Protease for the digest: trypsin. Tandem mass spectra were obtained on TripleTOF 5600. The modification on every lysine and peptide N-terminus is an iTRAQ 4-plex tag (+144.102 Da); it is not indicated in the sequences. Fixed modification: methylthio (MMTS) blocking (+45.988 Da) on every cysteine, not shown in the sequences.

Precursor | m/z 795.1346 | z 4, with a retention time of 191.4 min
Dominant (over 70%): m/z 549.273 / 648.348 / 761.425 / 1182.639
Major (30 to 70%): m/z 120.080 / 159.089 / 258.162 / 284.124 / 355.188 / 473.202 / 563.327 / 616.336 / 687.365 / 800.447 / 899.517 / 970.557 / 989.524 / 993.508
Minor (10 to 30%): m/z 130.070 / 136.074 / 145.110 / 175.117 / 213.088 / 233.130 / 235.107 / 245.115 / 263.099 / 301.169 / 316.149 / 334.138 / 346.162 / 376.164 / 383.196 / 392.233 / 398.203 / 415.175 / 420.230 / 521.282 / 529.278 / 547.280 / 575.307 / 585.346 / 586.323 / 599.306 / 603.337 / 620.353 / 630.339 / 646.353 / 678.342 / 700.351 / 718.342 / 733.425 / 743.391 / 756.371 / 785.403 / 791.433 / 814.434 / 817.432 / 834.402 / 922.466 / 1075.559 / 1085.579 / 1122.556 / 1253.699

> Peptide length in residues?
28 residues in total.

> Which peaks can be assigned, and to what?
- 175.117: y1 +R
- 616.336: y5
- 687.365: y6 +A
- 800.447: y7 +I
- 899.517: y8 +V
- 970.557: y9 +A
- 1085.579: y10 +D
- 1182.639: y11 +P
- 1253.699: y12 +A
- 420.230: b3 +FGA
- 549.273: b4 +E
- 648.348: b5 +V
- 761.425: b6 +L
- 989.524: b8 +PM
- 599.306: y5-NH3
- 785.403: y15-NH3++
- 630.339: b5-H2O
- 392.233: a3
- 521.282: a4
- 733.425: a6
- 235.107: int DF-CO
- 263.099: int DF
- 284.124: int APD
- 334.138: int DFA
- 415.175: int PMW
- 120.080: immonium F
- 159.089: immonium W
- 145.110: whole tag

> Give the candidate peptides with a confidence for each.
1. FGAEVLPMWVADMDFAAPDAVIAALQER (99%)